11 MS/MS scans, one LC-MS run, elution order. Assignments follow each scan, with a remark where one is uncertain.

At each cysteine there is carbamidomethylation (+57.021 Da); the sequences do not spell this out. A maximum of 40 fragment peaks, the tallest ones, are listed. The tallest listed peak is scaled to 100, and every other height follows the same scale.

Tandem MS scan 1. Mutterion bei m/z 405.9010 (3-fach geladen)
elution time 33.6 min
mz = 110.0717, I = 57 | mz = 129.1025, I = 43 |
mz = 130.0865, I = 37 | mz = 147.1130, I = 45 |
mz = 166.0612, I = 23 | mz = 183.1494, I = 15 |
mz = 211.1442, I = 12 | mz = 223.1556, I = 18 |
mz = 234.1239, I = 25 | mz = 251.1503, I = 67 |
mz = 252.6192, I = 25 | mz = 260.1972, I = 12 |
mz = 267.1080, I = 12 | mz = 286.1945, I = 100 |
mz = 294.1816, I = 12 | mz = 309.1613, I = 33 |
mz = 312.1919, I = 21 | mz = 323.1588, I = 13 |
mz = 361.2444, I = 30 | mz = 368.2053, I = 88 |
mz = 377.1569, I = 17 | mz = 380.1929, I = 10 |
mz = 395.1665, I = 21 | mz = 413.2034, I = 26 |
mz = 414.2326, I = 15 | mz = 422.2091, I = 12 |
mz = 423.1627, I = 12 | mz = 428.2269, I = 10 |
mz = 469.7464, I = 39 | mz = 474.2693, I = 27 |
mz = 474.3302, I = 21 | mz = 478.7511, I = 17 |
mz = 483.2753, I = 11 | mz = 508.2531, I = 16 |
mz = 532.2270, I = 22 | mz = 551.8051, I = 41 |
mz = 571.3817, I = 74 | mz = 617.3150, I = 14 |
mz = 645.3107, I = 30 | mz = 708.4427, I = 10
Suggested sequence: LHQ[Deamidated]QHPLTLK - 0.90; or LHQQ[Deamidated]HPLTLK - 0.05
The doubt is over which residue is modified.
Species: Homo sapiens
Fragment matches, assuming the first: 110.0717 immonium H, 129.1025 y1-H2O, 130.0865 y1-NH3, 147.1130 y1, 183.1494 int. PL-CO, 211.1442 int. PL, 223.1556 a2, 251.1503 b2, 260.1972 y2, 267.1080 int. HQ[Deamidated], 286.1945 y5²⁺, 294.1816 int. PLT-H2O, 312.1919 int. PLT, 323.1588 b5²⁺, 361.2444 y3, 368.2053 y9³⁺, 380.1929 b3, 395.1665 int. HQ[Deamidated]Q, 428.2269 b7²⁺, 469.7464 b8-H2O²⁺, 474.2693 y8-H2O²⁺, 474.3302 y4, 478.7511 b8²⁺, 483.2753 y8²⁺, 508.2531 b4, 532.2270 int. HQ[Deamidated]QH, 551.8051 y9²⁺, 571.3817 y5, 617.3150 a5, 645.3107 b5, 708.4427 y6

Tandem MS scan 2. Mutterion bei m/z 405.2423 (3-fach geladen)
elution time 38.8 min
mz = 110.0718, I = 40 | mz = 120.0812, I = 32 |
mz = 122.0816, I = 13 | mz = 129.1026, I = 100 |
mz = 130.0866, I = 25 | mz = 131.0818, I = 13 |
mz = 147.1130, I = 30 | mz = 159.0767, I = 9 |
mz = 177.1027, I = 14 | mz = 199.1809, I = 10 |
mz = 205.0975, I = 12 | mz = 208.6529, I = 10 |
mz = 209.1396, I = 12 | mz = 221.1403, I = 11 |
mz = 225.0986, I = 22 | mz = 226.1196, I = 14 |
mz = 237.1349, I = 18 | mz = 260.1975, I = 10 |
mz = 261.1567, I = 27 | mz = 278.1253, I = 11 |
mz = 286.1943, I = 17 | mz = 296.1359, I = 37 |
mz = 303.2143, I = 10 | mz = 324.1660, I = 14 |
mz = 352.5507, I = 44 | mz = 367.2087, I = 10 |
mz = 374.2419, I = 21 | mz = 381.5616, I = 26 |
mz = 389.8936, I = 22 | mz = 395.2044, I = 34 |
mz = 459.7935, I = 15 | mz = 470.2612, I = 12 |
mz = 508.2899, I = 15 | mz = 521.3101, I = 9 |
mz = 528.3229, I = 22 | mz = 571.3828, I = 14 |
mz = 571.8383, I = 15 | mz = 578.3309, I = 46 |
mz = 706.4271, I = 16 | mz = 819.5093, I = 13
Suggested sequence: ASHVLKGFLNK - 0.99
Species: Homo sapiens
Fragment matches: 110.0718 immonium H, 120.0812 immonium F, 129.1026 y1-H2O, 130.0866 y1-NH3, 131.0818 y2²⁺, 147.1130 y1, 159.0767 b2, 177.1027 int. GF-CO, 205.0975 int. GF, 209.1396 int. HV-CO, 225.0986 int. SH, 237.1349 int. HV, 261.1567 y2, 278.1253 b3-H2O, 296.1359 b3, 324.1660 int. SHV, 352.5507 y9³⁺, 367.2087 a4, 374.2419 y3, 381.5616 y10³⁺, 395.2044 b4, 459.7935 y8²⁺, 508.2899 b5, 521.3101 y4, 528.3229 y9²⁺, 571.8383 y10²⁺, 578.3309 y5, 706.4271 y6, 819.5093 y7

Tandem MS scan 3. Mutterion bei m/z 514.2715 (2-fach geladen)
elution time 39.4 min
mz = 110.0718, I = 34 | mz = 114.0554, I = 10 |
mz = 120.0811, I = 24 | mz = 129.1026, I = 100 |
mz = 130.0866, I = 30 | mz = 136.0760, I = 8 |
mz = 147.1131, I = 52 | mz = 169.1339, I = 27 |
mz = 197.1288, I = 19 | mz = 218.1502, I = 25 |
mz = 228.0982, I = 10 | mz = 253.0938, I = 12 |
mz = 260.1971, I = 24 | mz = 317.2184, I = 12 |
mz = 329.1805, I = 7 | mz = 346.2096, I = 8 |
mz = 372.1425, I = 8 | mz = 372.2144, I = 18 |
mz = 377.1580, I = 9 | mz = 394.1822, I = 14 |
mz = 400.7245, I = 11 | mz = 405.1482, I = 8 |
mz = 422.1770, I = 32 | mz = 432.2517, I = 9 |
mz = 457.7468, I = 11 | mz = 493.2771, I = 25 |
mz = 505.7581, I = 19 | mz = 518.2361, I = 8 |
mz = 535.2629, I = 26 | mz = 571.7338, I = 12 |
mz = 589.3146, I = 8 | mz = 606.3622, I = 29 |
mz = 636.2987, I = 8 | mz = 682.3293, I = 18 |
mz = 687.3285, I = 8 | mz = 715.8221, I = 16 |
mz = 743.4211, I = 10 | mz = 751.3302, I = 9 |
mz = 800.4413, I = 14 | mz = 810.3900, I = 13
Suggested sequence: [Acetyl]-ANGHLFQAK - 0.99
Species: Homo sapiens
Fragment matches: 110.0718 immonium H, 114.0554 b1, 120.0811 immonium F, 129.1026 y1-H2O, 130.0866 y1-NH3, 147.1131 y1, 218.1502 y2, 228.0982 b2, 329.1805 y3-NH3, 346.2096 y3, 372.2144 y6²⁺, 394.1822 a4, 400.7245 y7²⁺, 405.1482 b4-NH3, 422.1770 b4, 457.7468 y8²⁺, 493.2771 y4, 505.7581 p-NH3²⁺, 518.2361 b5-NH3, 535.2629 b5, 606.3622 y5, 682.3293 b6, 743.4211 y6, 800.4413 y7, 810.3900 b7

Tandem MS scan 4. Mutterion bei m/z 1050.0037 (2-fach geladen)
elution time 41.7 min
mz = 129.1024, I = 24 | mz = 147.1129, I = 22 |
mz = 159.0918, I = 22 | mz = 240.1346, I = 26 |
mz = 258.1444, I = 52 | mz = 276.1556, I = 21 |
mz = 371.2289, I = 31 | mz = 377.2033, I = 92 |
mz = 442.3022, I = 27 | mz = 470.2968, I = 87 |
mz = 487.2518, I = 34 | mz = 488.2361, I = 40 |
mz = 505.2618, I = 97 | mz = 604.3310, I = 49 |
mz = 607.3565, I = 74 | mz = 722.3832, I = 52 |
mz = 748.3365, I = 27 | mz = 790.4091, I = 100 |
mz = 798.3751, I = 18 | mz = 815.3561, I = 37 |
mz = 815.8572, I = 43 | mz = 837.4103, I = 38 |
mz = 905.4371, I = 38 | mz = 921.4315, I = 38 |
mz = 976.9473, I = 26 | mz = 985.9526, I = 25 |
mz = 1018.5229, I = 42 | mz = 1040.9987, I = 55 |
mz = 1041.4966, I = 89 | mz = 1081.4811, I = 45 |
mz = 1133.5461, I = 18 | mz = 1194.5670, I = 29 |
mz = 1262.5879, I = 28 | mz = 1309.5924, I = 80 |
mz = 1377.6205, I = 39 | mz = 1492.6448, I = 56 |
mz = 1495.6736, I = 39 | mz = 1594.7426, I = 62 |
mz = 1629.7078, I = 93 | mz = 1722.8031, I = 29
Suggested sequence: KELVHDDEDIDWVQTEK - 0.99
Species: Homo sapiens
Fragment matches: 129.1024 y1-H2O, 147.1129 y1, 159.0918 immonium W, 240.1346 b2-H2O, 258.1444 b2, 276.1556 y2, 371.2289 b3, 377.2033 y3, 442.3022 a4, 470.2968 b4, 487.2518 y4-H2O, 488.2361 y4-NH3, 505.2618 y4, 604.3310 y5, 607.3565 b5, 722.3832 b6, 748.3365 b12²⁺, 790.4091 y6, 815.3561 y13²⁺, 815.8572 y13²⁺+i, 837.4103 b7, 905.4371 y7, 921.4315 y15²⁺, 976.9473 b16²⁺, 985.9526 y16²⁺, 1018.5229 y8, 1040.9987 p-H2O²⁺, 1041.4966 p-NH3²⁺, 1081.4811 b9, 1133.5461 y9, 1194.5670 b10, 1262.5879 y10, 1309.5924 b11, 1377.6205 y11, 1492.6448 y12, 1495.6736 b12, 1594.7426 b13, 1629.7078 y13, 1722.8031 b14

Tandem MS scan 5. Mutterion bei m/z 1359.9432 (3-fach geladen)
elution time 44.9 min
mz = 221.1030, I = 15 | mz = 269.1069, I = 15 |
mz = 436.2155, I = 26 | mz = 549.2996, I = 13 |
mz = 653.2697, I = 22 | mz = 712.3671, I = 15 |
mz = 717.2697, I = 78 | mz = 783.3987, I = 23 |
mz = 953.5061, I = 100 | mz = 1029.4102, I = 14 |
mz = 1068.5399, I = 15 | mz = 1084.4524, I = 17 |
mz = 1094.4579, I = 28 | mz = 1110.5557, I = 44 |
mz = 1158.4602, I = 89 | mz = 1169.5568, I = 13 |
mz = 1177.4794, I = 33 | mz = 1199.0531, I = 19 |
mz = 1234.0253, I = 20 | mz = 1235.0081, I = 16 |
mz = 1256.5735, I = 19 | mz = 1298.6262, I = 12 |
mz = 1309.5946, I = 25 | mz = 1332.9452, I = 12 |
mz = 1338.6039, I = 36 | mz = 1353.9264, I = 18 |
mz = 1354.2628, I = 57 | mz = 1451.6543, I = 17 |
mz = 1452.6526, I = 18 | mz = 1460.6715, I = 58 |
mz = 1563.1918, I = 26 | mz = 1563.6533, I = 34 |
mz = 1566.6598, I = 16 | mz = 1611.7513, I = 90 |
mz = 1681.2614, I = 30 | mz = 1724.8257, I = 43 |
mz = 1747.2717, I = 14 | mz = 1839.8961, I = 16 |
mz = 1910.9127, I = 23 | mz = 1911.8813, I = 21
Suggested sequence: HMDSVM[Oxidation]PSQEPPVDDKNEDADLPSEETDGIAYISSSR - 0.98
Species: Homo sapiens
Fragment matches: 269.1069 b2, 436.2155 y4, 549.2996 y5, 653.2697 b6-CH4SO, 712.3671 y6, 717.2697 b6, 783.3987 y7, 953.5061 y9, 1029.4102 b9, 1068.5399 y10, 1084.4524 b19²⁺, 1094.4579 b10-CH4SO, 1158.4602 b10, 1177.4794 b21²⁺, 1199.0531 y22²⁺, 1234.0253 b22²⁺, 1256.5735 y23²⁺, 1298.6262 y12, 1338.6039 p-CH4SO³⁺, 1353.9264 p-H2O³⁺, 1354.2628 p-NH3³⁺, 1460.6715 y27²⁺, 1566.6598 b14, 1611.7513 y15, 1681.2614 y31²⁺, 1724.8257 y16, 1910.9127 y18

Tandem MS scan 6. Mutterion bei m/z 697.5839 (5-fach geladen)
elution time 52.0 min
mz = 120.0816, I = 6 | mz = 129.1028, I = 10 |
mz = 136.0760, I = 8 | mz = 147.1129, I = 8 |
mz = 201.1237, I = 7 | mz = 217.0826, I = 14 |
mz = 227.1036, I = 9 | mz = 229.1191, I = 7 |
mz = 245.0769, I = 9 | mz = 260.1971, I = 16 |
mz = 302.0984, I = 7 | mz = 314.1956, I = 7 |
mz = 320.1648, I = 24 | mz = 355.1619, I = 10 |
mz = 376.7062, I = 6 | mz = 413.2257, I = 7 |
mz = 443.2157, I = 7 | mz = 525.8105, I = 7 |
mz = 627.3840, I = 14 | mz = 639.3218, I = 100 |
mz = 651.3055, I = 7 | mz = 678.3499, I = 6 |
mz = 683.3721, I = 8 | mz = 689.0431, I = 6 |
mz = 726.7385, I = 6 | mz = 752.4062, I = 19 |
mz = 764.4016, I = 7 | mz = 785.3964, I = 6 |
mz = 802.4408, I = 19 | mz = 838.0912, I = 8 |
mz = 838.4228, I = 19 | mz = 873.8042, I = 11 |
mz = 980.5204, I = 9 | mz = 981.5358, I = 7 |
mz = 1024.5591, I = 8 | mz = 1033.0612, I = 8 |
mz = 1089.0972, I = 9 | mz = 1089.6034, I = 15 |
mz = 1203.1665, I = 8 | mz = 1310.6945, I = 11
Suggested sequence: KKPHIVISM[Oxidation]PQDFRPVSSIIDVDILPETHR - 0.90
Species: Homo sapiens
Fragment matches: 120.0816 immonium F, 129.1028 b2²⁺, 201.1237 int. IS, 227.1036 int. PE, 229.1191 int. ID, 320.1648 y5²⁺, 376.7062 y6²⁺, 413.2257 y3, 443.2157 int. IDVD, 525.8105 b9²⁺, 639.3218 y5, 752.4062 y6, 802.4408 b21³⁺, 873.8042 b23³⁺, 980.5204 y8, 981.5358 b26³⁺, 1024.5591 b27³⁺, 1089.0972 b19²⁺, 1089.6034 b19²⁺+i, 1203.1665 b21²⁺

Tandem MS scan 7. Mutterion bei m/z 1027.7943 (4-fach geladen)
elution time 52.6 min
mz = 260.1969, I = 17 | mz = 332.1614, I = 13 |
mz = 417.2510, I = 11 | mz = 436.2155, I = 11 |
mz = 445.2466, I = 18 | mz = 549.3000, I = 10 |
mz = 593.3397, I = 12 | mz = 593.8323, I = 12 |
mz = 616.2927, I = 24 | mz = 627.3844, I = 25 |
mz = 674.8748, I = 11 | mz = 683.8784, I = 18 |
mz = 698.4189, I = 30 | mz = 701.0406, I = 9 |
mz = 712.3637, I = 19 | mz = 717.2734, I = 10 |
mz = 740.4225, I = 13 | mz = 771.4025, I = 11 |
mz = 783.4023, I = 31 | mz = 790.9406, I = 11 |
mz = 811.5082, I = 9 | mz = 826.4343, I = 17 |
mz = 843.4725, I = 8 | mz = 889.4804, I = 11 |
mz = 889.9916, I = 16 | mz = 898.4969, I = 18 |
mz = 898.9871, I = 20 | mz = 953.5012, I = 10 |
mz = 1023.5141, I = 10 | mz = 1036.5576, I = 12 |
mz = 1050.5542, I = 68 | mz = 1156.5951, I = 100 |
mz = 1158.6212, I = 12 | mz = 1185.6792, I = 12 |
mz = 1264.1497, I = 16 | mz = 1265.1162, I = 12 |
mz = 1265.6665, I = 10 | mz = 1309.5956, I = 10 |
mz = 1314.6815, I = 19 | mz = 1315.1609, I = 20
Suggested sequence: YPALPRPLTQQTLTSQPDPSSEERPPALPLPLPGGEEK with an M+1 precursor - 0.90
Species: Homo sapiens
Fragment matches: 332.1614 b3, 417.2510 a4, 445.2466 b4, 616.2927 y6, 674.8748 b12-H2O²⁺, 683.8784 b12²⁺, 712.3637 y7-NH3, 740.4225 b13²⁺, 771.4025 y22³⁺, 790.9406 b14²⁺, 826.4343 y8, 889.4804 b16-H2O²⁺, 889.9916 b16-NH3²⁺, 898.4969 b16²⁺, 1036.5576 y10, 1050.5542 y20²⁺, 1156.5951 y22²⁺, 1264.1497 y24²⁺, 1314.6815 y25²⁺

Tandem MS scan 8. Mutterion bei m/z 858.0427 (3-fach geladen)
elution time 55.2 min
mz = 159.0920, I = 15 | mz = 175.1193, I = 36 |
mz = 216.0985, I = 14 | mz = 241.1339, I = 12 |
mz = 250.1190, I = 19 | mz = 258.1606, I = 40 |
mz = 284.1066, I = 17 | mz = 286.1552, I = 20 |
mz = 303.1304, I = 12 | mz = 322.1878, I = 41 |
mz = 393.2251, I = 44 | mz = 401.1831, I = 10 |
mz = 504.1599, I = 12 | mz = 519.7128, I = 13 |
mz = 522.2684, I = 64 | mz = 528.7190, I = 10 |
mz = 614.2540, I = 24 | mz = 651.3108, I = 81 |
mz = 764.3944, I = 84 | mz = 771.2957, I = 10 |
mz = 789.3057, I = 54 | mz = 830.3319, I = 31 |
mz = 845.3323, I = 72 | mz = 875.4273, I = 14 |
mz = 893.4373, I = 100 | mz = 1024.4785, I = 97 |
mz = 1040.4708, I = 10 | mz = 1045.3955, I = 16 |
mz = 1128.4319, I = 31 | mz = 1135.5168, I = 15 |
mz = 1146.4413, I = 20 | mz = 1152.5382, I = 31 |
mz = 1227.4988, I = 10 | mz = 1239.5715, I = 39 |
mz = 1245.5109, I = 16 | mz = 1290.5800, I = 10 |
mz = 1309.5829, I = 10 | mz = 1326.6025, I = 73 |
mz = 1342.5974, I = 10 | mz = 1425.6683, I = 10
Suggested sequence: WVDSEGDPCTVSSQMELEEAFR - 0.99
Species: Homo sapiens
Fragment matches: 159.0920 immonium W, 175.1193 y1, 216.0985 int. SQ, 258.1606 a2, 286.1552 b2, 303.1304 int. SSQ, 322.1878 y2, 393.2251 y3, 401.1831 b3, 522.2684 y4, 651.3108 y5, 764.3944 y6, 771.2957 b7-H2O, 789.3057 b7, 875.4273 y7-H2O, 893.4373 y7, 1024.4785 y8, 1135.5168 y9-NH3, 1152.5382 y9, 1239.5715 y10, 1309.5829 y11-NH3, 1326.6025 y11, 1425.6683 y12

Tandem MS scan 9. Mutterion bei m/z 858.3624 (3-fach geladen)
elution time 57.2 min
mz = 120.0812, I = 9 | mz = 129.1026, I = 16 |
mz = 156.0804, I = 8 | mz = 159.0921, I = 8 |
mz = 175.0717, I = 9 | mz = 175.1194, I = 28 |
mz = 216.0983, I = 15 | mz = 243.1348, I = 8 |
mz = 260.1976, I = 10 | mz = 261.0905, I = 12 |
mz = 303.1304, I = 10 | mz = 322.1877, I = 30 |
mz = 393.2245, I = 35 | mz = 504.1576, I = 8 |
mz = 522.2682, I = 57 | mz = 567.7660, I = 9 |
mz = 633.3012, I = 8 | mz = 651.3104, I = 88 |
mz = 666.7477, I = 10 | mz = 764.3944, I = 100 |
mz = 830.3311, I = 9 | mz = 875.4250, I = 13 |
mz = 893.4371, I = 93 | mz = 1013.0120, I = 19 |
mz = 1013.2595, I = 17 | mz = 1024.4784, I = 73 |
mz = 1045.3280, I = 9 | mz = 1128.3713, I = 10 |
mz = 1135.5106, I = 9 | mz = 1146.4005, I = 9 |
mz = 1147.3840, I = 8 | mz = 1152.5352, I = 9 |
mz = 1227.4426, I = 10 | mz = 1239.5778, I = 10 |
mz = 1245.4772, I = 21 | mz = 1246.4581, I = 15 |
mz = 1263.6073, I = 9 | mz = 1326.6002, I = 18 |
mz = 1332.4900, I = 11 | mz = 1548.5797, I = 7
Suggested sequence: WVDSEGDPCTVSSQMELEEAFR with an M+1 precursor - 0.90
Species: Homo sapiens
Fragment matches: 120.0812 immonium F, 159.0921 immonium W, 175.0717 int. SS, 175.1194 y1, 216.0983 int. SQ, 243.1348 int. EL, 261.0905 int. ME, 303.1304 int. SSQ, 322.1877 y2, 393.2245 y3, 522.2682 y4, 567.7660 y9-H2O²⁺, 633.3012 y5-H2O, 651.3104 y5, 764.3944 y6, 875.4250 y7-H2O, 893.4371 y7, 1024.4784 y8, 1135.5106 y9-NH3, 1152.5352 y9, 1239.5778 y10, 1326.6002 y11

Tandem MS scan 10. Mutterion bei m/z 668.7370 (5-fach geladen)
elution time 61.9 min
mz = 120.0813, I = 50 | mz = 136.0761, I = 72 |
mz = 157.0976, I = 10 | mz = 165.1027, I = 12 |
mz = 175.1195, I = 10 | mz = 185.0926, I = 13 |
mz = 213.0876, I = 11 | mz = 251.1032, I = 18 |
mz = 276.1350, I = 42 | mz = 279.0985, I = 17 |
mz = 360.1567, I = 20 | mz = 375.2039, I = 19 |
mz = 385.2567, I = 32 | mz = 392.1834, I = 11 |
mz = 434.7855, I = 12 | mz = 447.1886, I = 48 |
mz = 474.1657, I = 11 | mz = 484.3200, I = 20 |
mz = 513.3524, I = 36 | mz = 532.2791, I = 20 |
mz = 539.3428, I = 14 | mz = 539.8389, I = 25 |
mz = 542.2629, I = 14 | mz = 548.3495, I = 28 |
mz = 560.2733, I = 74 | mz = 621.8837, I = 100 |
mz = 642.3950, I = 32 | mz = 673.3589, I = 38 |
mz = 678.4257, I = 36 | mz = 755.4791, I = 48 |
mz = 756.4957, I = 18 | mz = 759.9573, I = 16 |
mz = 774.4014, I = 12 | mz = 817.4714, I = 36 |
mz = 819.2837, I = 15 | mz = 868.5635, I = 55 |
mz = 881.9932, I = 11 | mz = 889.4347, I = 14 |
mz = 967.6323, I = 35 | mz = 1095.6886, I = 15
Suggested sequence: SPFDIITDNPDM[Oxidation]NTEDYLFQVILEKPIR - 0.99
Species: Homo sapiens
Fragment matches: 120.0813 immonium F, 136.0761 immonium Y, 157.0976 a2, 175.1195 y1, 185.0926 b2, 213.0876 int. PD, 251.1032 int. DY-CO, 276.1350 int. FQ, 279.0985 int. DY, 360.1567 int. PFD, 375.2039 int. FQV, 385.2567 y3, 392.1834 int. DYL, 434.7855 y7²⁺, 447.1886 b4, 474.1657 int. NPDM[Oxidation], 484.3200 y8²⁺, 513.3524 y4, 532.2791 a5, 539.3428 y9-H2O²⁺, 539.8389 y9-NH3²⁺, 542.2629 b5-H2O, 548.3495 y9²⁺, 560.2733 b5, 621.8837 y10²⁺, 642.3950 y5, 673.3589 b6, 678.4257 y11²⁺, 755.4791 y6, 759.9573 y12²⁺, 774.4014 b7, 817.4714 y13²⁺, 868.5635 y7, 881.9932 y14²⁺, 889.4347 b8, 967.6323 y8, 1095.6886 y9

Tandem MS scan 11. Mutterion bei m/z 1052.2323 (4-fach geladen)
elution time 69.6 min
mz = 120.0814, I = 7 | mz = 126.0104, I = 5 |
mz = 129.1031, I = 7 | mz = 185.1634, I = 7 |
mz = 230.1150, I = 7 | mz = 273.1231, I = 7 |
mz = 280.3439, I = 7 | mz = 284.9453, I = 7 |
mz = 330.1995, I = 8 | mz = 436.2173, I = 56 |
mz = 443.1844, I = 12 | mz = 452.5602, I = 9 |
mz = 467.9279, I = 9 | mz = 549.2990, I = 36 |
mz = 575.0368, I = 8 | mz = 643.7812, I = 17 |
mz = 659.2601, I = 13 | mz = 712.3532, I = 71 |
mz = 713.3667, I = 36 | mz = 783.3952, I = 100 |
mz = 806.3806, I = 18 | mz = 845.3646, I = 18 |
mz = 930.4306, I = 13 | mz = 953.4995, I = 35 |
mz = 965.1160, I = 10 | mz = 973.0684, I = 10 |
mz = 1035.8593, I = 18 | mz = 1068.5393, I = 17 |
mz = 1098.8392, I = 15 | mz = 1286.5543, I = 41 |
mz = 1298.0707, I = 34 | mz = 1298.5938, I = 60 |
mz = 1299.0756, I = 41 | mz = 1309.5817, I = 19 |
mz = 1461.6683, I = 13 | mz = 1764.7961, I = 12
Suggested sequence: KHM[Oxidation]DSVMPSQEPPVDDKNEDADLPSEETDGIAYISSSR - 0.35; or KHMDSVM[Oxidation]PSQEPPVDDKNEDADLPSEETDGIAYISSSR - 0.25
The doubt is over which residue is modified.
Fragment matches, assuming the first: 436.2173 y4, 549.2990 y5, 643.7812 b11²⁺, 712.3532 y6, 783.3952 y7, 806.3806 y15²⁺, 845.3646 b7, 953.4995 y9, 1068.5393 y10, 1286.5543 b11, 1298.0707 b23²⁺

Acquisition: The specimen is from Homo sapiens. Digestion of the proteins employed trypsin. Note that fragmentation was by HCD.